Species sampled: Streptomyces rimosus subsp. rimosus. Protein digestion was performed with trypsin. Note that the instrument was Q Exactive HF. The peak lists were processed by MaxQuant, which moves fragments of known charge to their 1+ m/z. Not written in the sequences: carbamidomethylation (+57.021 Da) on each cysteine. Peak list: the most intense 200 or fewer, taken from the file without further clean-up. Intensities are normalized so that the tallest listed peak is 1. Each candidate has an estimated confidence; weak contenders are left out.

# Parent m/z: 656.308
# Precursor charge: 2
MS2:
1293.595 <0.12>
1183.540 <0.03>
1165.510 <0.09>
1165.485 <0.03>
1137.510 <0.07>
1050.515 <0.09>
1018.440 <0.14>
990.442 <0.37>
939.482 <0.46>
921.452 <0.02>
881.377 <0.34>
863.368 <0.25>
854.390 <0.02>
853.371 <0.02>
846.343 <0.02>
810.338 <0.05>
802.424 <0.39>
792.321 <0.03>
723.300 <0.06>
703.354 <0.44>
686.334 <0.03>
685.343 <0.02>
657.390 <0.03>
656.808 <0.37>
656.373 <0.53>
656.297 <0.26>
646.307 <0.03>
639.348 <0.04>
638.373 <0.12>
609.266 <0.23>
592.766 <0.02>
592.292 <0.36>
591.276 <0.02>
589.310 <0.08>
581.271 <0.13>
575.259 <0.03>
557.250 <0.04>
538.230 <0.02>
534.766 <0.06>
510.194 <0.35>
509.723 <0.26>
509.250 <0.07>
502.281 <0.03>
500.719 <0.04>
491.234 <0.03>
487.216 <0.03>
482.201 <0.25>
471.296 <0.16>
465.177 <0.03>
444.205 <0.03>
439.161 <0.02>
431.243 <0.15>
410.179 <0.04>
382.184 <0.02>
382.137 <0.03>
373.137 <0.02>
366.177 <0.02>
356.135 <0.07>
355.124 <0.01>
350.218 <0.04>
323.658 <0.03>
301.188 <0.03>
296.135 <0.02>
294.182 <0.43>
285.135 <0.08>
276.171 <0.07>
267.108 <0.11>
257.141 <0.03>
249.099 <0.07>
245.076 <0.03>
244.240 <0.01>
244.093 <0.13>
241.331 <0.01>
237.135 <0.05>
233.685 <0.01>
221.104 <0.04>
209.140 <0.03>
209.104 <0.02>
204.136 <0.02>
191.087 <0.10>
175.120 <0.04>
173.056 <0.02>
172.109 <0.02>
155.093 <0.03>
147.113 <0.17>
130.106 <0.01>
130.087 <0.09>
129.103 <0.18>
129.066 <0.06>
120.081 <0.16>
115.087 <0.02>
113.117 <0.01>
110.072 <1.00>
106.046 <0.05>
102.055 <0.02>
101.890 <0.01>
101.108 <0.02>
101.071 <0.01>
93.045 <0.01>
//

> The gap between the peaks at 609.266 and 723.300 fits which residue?
Between the peaks lies a gap of 114.034, matching asparagine (N), for which the residue mass is 114.043.

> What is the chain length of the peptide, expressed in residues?
A total of 12 residues.

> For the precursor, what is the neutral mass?
First m/z − 1.00728, then × 2: 1310.601 Da.

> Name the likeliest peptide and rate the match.
#1 AGDEHVNSAHFK | 99%

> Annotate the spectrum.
[(147.113, "y1 +K"), (294.182, "y2 +F"), (431.243, "y3 +H"), (502.281, "y4 +A"), (589.310, "y5 +S"), (703.354, "y6 +N"), (802.424, "y7 +V"), (939.482, "y8 +H"), (534.766, "y9(2+) +E"), (1183.540, "y10 +D"), (129.066, "b2 +AG"), (244.093, "b3 +D"), (373.137, "b4 +E"), (510.194, "b5 +H"), (609.266, "b6 +V"), (723.300, "b7 +N"), (810.338, "b8 +S"), (881.377, "b9 +A"), (1018.440, "b10 +H"), (509.723, "b10(2+)"), (1165.510, "b11 +F"), (129.103, "y1-18"), (130.087, "y1-17"), (276.171, "y2-18"), (685.343, "y6-18"), (686.334, "y6-17"), (1050.515, "y9-18"), (355.124, "b4-18"), (296.135, "b6-18(2+)"), (792.321, "b8-18"), (863.368, "b9-18"), (500.719, "b10-18(2+)"), (101.071, "a2"), (482.201, "a5"), (581.271, "a6"), (990.442, "a10"), (1137.510, "a11"), (173.056, "int GD"), (209.104, "int AH"), (209.140, "int HV-28"), (237.135, "int HV"), (245.076, "int DE"), (249.099, "int EH-18"), (257.141, "int HF-28"), (267.108, "int EH"), (285.135, "int HF"), (366.177, "int EHV"), (382.137, "int DEH"), (410.179, "int NSAH"), (439.161, "int GDEH"), (101.108, "imm. K"), (102.055, "imm. E"), (110.072, "imm. H"), (120.081, "imm. F"), (130.106, "y1-18 isotope")]

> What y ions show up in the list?
y1, y2, y3, y4, y5, y6, y7, y8, y9 and y10.